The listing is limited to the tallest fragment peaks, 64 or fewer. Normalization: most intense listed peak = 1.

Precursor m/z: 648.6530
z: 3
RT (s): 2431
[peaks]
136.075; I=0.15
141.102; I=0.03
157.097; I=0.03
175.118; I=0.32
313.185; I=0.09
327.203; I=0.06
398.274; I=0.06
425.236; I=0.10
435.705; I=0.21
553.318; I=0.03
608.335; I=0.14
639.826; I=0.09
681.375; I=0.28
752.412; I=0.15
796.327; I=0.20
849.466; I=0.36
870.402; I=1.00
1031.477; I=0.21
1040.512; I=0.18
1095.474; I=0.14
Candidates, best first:
* ERM(ox)EAYLADPAGAAHVAR	90%
PTMs: oxidation on M3
Molecular formula: C82H130N26O27S
Matched intensity: 51%
Cleavages seen: 6 of 17
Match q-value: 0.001
Neutral mass: 1942.937 Da
Order not fixed by the main ion series: E1-Y6, L7-D9, G12-A13, A14-A17
Interpreted peaks: y9 at 849.466 | y1 at 175.118 | y7 at 681.375 | b9-CH4SO at 1031.477 | b6 at 796.327 | immonium Y at 136.075 | y8 at 752.412 | b9 at 1095.474 | y9++ at 425.236 | y5 at 553.318

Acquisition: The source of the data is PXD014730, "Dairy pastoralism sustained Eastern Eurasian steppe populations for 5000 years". Protease for the digest: trypsin. Measured on Q Exactive.